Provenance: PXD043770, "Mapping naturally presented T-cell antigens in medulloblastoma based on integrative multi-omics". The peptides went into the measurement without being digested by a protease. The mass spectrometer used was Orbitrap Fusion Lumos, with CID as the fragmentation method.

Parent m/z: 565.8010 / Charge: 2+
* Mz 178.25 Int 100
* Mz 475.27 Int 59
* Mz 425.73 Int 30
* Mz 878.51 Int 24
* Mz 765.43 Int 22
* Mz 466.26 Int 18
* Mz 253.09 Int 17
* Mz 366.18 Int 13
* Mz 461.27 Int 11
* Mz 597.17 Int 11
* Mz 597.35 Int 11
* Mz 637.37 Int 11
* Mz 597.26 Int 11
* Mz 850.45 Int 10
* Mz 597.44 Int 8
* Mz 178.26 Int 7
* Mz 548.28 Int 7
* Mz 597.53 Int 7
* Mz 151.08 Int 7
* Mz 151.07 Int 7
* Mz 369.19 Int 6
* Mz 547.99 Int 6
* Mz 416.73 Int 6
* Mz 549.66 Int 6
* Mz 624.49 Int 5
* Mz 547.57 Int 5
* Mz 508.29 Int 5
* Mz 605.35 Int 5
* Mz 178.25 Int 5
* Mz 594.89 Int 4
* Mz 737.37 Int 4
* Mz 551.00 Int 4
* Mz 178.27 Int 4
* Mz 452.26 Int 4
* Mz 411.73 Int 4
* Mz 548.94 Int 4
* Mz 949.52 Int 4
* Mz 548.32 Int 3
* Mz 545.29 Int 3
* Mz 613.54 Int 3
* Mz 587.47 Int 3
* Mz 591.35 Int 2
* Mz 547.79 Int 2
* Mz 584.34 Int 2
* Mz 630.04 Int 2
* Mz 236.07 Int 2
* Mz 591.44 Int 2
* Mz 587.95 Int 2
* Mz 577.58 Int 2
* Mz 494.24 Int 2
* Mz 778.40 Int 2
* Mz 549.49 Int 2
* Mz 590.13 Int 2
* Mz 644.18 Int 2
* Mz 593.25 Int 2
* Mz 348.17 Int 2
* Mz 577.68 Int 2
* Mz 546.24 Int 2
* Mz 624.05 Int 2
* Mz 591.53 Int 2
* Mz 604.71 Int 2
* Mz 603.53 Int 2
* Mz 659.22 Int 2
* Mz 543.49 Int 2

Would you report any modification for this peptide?
No, nothing to report.

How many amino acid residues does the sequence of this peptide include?
9 residues.

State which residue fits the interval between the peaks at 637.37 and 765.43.
The observed gap, 128.06, agrees with the residue mass of glutamine (Q), 128.06.

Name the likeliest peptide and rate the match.
DHIQSRIVY (prob. 99%)

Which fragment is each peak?
637.37 [y5] | 765.43 [y6] | 878.51 [y7] | 508.29 [y8^2] | 253.09 [b2] | 366.18 [b3] | 494.24 [b4] | 737.37 [b6] | 369.19 [b6^2] | 850.45 [b7] | 425.73 [b7^2] | 949.52 [b8] | 475.27 [b8^2] | 348.17 [b3-H2O] | 416.73 [b7-H2O^2] | 466.26 [b8-H2O^2]

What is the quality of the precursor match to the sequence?
Since the calculated m/z is 565.8013, the error works out to -0.5 ppm.

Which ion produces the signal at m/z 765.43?
That peak, m/z 765.43, is y6: the last 6 residues (QSRIVY), charge 1+.

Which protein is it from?
6-phosphofructo-2-kinase/fructose-2,6-bisphosphatase 3 (PFKFB3, Q16875), residues 229 to 237 (other genes whose proteins hold it: 1).

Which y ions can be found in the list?
y5, y6, y7 and y8.